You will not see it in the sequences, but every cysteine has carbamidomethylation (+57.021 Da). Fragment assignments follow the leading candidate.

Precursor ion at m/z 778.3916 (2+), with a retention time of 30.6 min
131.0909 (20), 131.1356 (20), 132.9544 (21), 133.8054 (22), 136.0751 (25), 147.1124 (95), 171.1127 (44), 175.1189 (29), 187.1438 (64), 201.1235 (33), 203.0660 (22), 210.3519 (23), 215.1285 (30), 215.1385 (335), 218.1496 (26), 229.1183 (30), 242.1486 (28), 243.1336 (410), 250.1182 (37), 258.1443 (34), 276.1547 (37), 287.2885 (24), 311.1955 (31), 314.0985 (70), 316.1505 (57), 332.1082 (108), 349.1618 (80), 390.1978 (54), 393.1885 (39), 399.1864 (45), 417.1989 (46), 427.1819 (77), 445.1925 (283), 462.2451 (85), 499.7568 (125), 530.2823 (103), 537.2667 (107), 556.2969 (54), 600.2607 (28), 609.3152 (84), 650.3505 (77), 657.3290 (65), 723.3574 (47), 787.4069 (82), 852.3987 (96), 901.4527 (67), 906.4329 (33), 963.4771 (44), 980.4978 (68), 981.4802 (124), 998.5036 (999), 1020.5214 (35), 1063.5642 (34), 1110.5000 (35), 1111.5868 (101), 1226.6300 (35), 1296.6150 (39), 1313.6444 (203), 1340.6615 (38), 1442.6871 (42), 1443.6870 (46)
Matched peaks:
y1	147.11
y2	276.15
y3	390.20
y4	537.27
y5	650.35
y6	787.41
y7	901.45
y8	998.50
y8 2+	499.76
y9	1111.59
y9 2+	556.30
y11	1313.64
y11 2+	657.33
y12	1442.69
b2	243.13
b4	445.19
b8	906.43
y2-H2O	258.14
y8-H2O	980.50
y8-NH3	981.48
y11-NH3	1296.62
b4-H2O	427.18
a2	215.14
a4	417.20
DI-CO internal	201.12
SD internal	203.07
DI internal	229.12
ESD-H2O internal	314.10
SDI internal	316.15
ESD internal	332.11
PNH internal	349.16
IPNH internal	462.25
PNHLF internal	609.32
PNHLFN internal	723.36
y12 isotope	1443.69
First choice: IESDIPNHLFNEK
Certainty: 0.99
Calculated mass: 1554.7678 Da
Precursor mass error: +0.5 ppm
Matched intensity: 81%
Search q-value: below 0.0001
Observed mass: 1554.769 Da
Order not fixed by the main ion series: S3-D4

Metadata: In terms of species, the sample is from Flavobacterium johnsoniae UW101. The protease used was trypsin. Spectra from Orbitrap Fusion Lumos.